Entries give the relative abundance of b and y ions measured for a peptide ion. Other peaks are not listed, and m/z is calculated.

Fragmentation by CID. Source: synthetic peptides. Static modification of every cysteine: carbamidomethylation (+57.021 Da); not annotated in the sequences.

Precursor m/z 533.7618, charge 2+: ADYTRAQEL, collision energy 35
<pre>
187.071;7 <b(2)+>
261.145;19 <y(2)+>
304.145;1 <b(5)++>
339.664;3 <b(6)++>
350.135;8 <b(3)+>
359.198;1 <y(6)++>
389.203;13 <y(3)+>
403.693;11 <b(7)++>
440.730;67 <y(7)++>
451.182;11 <b(4)+>
460.240;23 <y(4)+>
468.215;100 <b(8)++>
498.243;10 <y(8)++>
607.283;24 <b(5)+>
616.341;15 <y(5)+>
678.321;18 <b(6)+>
717.389;28 <y(6)+>
806.379;85 <b(7)+>
880.452;18 <y(7)+>
935.422;22 <b(8)+>
</pre>

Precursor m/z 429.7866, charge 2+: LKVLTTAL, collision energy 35
<pre>
132.102;14 <y(1)+>
203.139;17 <y(2)+>
227.673;2 <b(4)++>
242.186;29 <b(2)+>
304.187;14 <y(3)+>
328.721;2 <b(6)++>
341.255;13 <b(3)+>
364.239;26 <b(7)++>
373.245;3 <y(7)++>
405.234;100 <y(4)+>
454.339;100 <b(4)+>
518.318;8 <y(5)+>
555.386;22 <b(5)+>
617.387;42 <y(6)+>
656.434;11 <b(6)+>
727.471;56 <b(7)+>
745.482;6 <y(7)+>
</pre>

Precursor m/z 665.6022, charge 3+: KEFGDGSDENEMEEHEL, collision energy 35
<pre>
258.145;2 <b(2)+>
261.145;3 <y(2)+>
328.648;3 <y(5)++>
394.168;11 <y(6)++>
398.203;13 <y(3)+>
405.213;5 <b(3)+>
418.675;3 <b(8)++>
458.689;2 <y(7)++>
462.235;2 <b(4)+>
483.196;7 <b(9)++>
515.711;17 <y(8)++>
527.246;24 <y(4)+>
540.217;18 <b(10)++>
577.262;13 <b(5)+>
580.232;4 <y(9)++>
604.739;69 <b(11)++>
634.283;8 <b(6)+>
637.746;14 <y(10)++>
656.289;100 <y(5)+>
670.259;2 <b(12)++>
709.772;6 <y(12)++>
721.315;8 <b(7)+>
734.780;19 <b(13)++>
767.286;3 <y(13)++>
787.329;61 <y(6)+>
795.797;2 <y(14)++>
799.302;16 <b(14)++>
836.342;9 <b(8)+>
867.831;11 <b(15)++>
869.331;9 <y(15)++>
916.372;11 <y(7)+>
932.352;49 <b(16)++>
933.852;16 <y(16)++>
965.385;13 <b(9)+>
1030.415;6 <y(8)+>
1079.428;4 <b(10)+>
1208.470;9 <b(11)+>
</pre>

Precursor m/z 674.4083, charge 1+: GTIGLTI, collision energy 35
<pre>
233.150;2 <y(2)+>
272.160;5 <b(3)+>
329.182;7 <b(4)+>
346.234;5 <y(3)+>
403.255;7 <y(4)+>
442.266;100 <b(5)+>
516.339;28 <y(5)+>
543.314;93 <b(6)+>
617.387;5 <y(6)+>
</pre>

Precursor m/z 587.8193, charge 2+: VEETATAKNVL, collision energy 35
<pre>
229.118;5 <b(2)+>
231.170;2 <y(2)+>
358.161;3 <b(3)+>
459.209;4 <b(4)+>
473.308;24 <y(4)+>
473.764;4 <y(9)++>
522.272;100 <b(10)++>
530.246;8 <b(5)+>
544.345;6 <y(5)+>
631.293;2 <b(6)+>
645.393;14 <y(6)+>
702.330;4 <b(7)+>
716.430;4 <y(7)+>
817.478;7 <y(8)+>
830.425;4 <b(8)+>
944.468;16 <b(9)+>
946.520;8 <y(9)+>
1043.537;9 <b(10)+>
</pre>

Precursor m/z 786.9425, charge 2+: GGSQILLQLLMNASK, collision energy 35
<pre>
234.145;6 <y(2)+>
305.182;14 <y(3)+>
330.141;2 <b(4)+>
419.225;51 <y(4)+>
443.225;14 <b(5)+>
452.750;1 <y(8)++>
550.265;100 <y(5)+>
556.309;23 <b(6)+>
663.349;65 <y(6)+>
669.393;39 <b(7)+>
686.405;8 <y(12)++>
729.921;2 <y(13)++>
758.432;3 <y(14)++>
776.433;42 <y(7)+>
797.452;14 <b(8)+>
904.492;85 <y(8)+>
910.536;49 <b(9)+>
1017.576;84 <y(9)+>
1023.620;88 <b(10)+>
1130.660;80 <y(10)+>
1154.660;69 <b(11)+>
1243.744;17 <y(11)+>
1268.703;22 <b(12)+>
1339.740;31 <b(13)+>
1426.772;20 <b(14)+>
</pre>

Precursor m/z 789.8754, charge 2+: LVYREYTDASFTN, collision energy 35
<pre>
213.160;24 <b(2)+>
234.108;6 <y(2)+>
376.223;69 <b(3)+>
381.177;16 <y(3)+>
468.209;19 <y(4)+>
520.756;1 <b(8)++>
532.324;100 <b(4)+>
539.246;80 <y(5)+>
556.275;2 <b(9)++>
599.791;5 <b(10)++>
602.267;1 <y(10)++>
654.273;8 <y(6)+>
661.367;30 <b(5)+>
673.325;11 <b(11)++>
683.799;9 <y(11)++>
723.849;100 <b(12)++>
733.333;3 <y(12)++>
755.321;19 <y(7)+>
824.430;82 <b(6)+>
918.384;4 <y(8)+>
925.478;19 <b(7)+>
1040.505;22 <b(8)+>
1047.427;3 <y(9)+>
1111.542;53 <b(9)+>
1198.574;46 <b(10)+>
1203.528;2 <y(10)+>
1345.642;47 <b(11)+>
1366.591;3 <y(11)+>
1446.690;5 <b(12)+>
</pre>